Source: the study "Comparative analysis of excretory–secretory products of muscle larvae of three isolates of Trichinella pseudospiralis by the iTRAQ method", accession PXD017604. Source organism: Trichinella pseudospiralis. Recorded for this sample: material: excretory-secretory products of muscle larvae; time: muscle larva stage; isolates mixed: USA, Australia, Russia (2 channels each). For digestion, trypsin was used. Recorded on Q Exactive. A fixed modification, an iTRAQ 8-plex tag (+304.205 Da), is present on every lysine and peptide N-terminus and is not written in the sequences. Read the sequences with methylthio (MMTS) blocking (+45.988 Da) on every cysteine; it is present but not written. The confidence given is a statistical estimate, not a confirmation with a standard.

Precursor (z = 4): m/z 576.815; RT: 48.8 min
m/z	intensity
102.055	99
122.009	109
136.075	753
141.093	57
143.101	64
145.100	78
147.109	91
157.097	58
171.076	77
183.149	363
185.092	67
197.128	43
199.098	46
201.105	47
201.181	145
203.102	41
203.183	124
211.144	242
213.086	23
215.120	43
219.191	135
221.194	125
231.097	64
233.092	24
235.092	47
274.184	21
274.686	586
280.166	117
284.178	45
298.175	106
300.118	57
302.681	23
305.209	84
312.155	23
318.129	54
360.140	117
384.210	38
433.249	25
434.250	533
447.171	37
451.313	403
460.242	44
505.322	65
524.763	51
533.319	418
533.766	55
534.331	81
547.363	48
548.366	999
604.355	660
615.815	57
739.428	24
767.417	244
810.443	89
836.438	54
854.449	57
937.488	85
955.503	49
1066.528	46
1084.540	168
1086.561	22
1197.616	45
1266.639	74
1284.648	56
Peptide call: EVAYSTEISPICLPK [99%]
Modifications: only the fixed ones
Molecular formula: C89[13C]14H170N22[15N]2O30S2
Intensity explained: 78%
Bond coverage: 12 of 14
Marked peaks: 451.313 [y1+]; 548.366 [y2+]; 274.686 [y2++]; 810.443 [y4+]; 434.250 [b1+]; 533.319 [b2+]; 604.355 [b3+]; 767.417 [b4+]; 854.449 [b5+]; 955.503 [b6+]; 1084.540 [b7+]; 1197.616 [b8+]; 1284.648 [b9+]; 836.438 [b5-H2O+]; 937.488 [b6-H2O+]; 1066.528 [b7-H2O+]; 1266.639 [b9-H2O+]; 505.322 [a2+]; 157.097 [SP-CO internal]; 183.149 [PI-CO internal]; 185.092 [SP internal]; 203.102 [TE-CO internal]; 211.144 [PI internal]; 213.086 [TE-H2O internal]; 231.097 [TE internal]; 298.175 [ISP internal]; 300.118 [STE-H2O internal]; 318.129 [STE internal]; 360.140 [PIC internal]; 447.171 [SPIC internal]; 102.055 [Imm-E]; 136.075 [Imm-Y]; 305.209 [intact tag]